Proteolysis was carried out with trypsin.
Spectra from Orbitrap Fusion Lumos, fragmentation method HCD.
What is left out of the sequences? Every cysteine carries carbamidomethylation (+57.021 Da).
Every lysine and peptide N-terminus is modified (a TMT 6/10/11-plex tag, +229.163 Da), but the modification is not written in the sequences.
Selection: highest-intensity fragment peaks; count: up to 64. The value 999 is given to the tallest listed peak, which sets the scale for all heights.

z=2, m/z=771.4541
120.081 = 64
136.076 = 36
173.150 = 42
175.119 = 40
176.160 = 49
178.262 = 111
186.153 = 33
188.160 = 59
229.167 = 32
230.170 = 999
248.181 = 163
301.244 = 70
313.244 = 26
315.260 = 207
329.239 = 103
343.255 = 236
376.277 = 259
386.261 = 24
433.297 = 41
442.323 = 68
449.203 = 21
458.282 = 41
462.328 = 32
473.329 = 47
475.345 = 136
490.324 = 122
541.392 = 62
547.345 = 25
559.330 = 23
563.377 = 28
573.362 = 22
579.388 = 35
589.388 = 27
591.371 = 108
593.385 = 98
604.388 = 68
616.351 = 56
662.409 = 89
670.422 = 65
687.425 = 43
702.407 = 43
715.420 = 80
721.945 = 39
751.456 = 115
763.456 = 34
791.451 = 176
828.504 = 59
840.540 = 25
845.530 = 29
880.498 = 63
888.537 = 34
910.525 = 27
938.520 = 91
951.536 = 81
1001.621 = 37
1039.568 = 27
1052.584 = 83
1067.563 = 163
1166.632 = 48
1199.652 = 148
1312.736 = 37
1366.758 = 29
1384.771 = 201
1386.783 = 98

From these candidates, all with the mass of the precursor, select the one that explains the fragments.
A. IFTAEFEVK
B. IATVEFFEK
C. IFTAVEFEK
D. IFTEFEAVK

Answer: A (IFTAEFEVK). b and y ions matched: 16 for A, 4 for B, 10 for C and 10 for D.

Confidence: confident
Annotation:
120.081 imm(F)
230.170 whole tag
315.260 a_1+
343.255 b_1+
376.277 y_1+
449.203 int(FTAE)
462.328 a_2+
475.345 y_2+
490.324 b_2+
563.377 a_3+
573.362 b_3-H2O+
591.371 b_3+
604.388 y_3+
662.409 b_4+
751.456 y_4+
763.456 a_5+
791.451 b_5+
880.498 y_5+
910.525 a_6+
938.520 b_6+
951.536 y_6+
1039.568 a_7+
1052.584 y_7+
1067.563 b_7+
1166.632 b_8+
1199.652 y_8+